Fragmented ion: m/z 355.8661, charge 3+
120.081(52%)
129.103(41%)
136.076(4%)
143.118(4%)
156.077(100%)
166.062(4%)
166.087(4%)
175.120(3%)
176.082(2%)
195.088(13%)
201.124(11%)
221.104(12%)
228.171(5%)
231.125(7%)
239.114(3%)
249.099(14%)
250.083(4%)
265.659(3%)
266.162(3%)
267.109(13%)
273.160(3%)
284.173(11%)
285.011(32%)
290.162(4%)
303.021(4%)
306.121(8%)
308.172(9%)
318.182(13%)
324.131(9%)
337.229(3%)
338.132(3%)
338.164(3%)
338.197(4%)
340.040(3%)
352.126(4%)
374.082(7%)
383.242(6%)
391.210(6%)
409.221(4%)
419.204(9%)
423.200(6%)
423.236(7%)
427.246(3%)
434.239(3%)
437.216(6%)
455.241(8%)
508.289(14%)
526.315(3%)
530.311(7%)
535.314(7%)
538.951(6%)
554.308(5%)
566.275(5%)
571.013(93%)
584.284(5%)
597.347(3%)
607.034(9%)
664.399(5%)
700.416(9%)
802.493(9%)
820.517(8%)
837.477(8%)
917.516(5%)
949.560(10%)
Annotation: 156.077 y1 +H; 284.173 y2 +K; 383.242 y3 +V; 530.311 y4 +F; 265.659 y4^2+; 700.416 y6 +GL; 837.477 y7 +H; 423.200 b4; 266.162 y2-H2O; 201.124 a2; 306.121 internal EHG-H2O; 308.172 internal HGL; 318.182 internal GLF; 324.131 internal EHG; 437.216 internal EHGL; 455.241 internal HGLF; 120.081 imm F
Candidate: VEHGLFVKH (very strong)
Mods: none; Chemical formula: C50H76N14O12; Calculated monoisotopic mass: 1064.5767 Da; Intensity explained: 39%; Cleavages seen: 7 of 8; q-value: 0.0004; Protein's organism: Homo sapiens; Neutral mass: 1064.576 Da; Stretches of unproven order: V1-E2

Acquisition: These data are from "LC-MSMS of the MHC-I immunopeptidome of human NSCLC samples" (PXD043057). The sample is from Homo sapiens. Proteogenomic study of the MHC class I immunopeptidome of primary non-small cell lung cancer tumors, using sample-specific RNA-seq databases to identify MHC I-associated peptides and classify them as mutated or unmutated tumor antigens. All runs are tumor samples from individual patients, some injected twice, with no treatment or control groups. Conditions of this sample: material: lung tumor tissue; clinical group: non-small cell lung carcinoma; extract: MHC class I immunoprecipitation (W6/32), eluted peptides. These peptides were analyzed without prior protease digestion. The instrument used was orbitrap.